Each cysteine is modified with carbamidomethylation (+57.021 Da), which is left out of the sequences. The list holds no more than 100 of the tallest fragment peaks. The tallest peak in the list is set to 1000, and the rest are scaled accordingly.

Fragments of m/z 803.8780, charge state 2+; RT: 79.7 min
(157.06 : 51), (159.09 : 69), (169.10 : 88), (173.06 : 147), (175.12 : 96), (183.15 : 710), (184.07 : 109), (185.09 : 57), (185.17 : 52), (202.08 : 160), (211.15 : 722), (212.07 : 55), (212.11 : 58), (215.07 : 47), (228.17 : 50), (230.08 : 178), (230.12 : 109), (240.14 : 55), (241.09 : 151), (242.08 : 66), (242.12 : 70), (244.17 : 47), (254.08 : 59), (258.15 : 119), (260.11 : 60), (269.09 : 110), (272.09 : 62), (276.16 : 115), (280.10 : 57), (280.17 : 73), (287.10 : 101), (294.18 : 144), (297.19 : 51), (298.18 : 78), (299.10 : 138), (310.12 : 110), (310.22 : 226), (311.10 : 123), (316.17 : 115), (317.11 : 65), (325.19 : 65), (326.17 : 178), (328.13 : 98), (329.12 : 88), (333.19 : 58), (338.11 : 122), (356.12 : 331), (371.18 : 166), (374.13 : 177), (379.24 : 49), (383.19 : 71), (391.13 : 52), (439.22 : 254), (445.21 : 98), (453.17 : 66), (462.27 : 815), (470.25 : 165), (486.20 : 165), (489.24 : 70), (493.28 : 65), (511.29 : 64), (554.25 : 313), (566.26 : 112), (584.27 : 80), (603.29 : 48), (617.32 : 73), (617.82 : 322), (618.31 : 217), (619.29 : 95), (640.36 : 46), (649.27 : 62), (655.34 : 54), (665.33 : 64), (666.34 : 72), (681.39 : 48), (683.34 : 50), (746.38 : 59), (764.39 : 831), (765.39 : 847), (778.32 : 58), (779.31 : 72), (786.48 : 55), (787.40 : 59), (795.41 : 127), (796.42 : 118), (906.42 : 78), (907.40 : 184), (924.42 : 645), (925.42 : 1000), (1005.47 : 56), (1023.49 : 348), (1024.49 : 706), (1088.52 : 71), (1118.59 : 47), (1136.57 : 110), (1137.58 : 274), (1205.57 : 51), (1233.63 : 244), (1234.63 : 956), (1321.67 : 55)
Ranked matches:
- GDGGSPLVCPIDYEK | 99%
Calculated monoisotopic mass: 1605.7345 Da
Share of listed intensity explained: 37%
Cleavages seen: 11 of 14
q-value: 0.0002
Observed mass: 1605.741 Da
Annotation:
  173.06 b2
  202.08 a3
  212.07 b3-H2O
  230.08 b3
  258.15 y2-H2O
  269.09 b4-H2O
  276.16 y2
  280.17 int SPL-H2O
  287.10 b4
  298.18 int SPL
  310.22 int PLV
  317.11 int DGGS
  326.17 int PID
  356.12 b5-H2O
  371.18 int CPI
  374.13 b5
  439.22 y3
  453.17 b6-H2O
  470.25 int PLVC
  486.20 int CPID
  489.24 int PIDY
  554.25 y4
  566.26 b7-H2O
  584.27 b7
  617.32 y10²⁺
  665.33 b8-H2O
  683.34 b8
  746.38 y6-H2O
  764.39 y6
  906.42 y7-H2O
  907.40 y7-NH3
  924.42 y7
  1023.49 y8
  1136.57 y9
  1233.63 y10

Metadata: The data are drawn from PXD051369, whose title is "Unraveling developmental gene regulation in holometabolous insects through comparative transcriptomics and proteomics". Sample origin: Bombyx mori. The sample: material: whole animal; time: egg, freshly laid (white); stage: egg. Enzymatic digestion was performed using trypsin. Spectra from Orbitrap Exploris 480, fragmentation method HCD.